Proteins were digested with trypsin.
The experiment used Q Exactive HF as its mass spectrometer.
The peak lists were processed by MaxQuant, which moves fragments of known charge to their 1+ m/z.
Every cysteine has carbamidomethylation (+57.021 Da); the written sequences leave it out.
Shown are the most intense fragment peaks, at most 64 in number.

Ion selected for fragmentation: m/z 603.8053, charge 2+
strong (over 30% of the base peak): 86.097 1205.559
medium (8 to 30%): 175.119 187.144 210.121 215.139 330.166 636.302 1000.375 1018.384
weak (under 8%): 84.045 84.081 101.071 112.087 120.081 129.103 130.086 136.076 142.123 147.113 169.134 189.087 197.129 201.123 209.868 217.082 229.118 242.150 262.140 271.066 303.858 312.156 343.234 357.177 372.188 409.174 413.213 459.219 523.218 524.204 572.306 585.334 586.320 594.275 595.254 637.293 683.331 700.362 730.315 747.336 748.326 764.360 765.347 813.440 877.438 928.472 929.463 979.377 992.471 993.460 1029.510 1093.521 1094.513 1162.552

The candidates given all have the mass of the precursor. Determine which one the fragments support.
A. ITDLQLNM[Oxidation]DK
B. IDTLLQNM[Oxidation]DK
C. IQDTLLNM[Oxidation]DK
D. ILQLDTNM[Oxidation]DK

A.

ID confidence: very high, 99%
Marked peaks: 84.045 [imm(Q-NH3)], 84.081 [imm(K-NH3)], 86.097 [imm(L/I)], 101.071 [imm(Q)], 129.103 [y(1)-H2O], 130.086 [y(1)-NH3], 147.113 [y(1)], 187.144 [a(2)], 197.129 [b(2)-H2O], 215.139 [b(2)], 262.140 [y(2)], 312.156 [b(3)-H2O], 330.166 [b(3)], 357.177 [int(DLQ)], 409.174 [y(3)], 459.219 [y(4)-CH4SO], 523.218 [y(4)], 572.306 [y(5)-CH4SO], 636.302 [y(5)], 700.362 [y(6)-CH4SO], 747.336 [y(6)-NH3], 764.360 [y(6)], 813.440 [y(7)-CH4SO], 877.438 [y(7)], 928.472 [y(8)-CH4SO], 929.463 [y(8)-CH4SO M+1], 992.471 [y(8)], 993.460 [y(8) M+1], 1029.510 [y(9)-CH4SO], 1093.521 [y(9)], 1094.513 [y(9) M+1]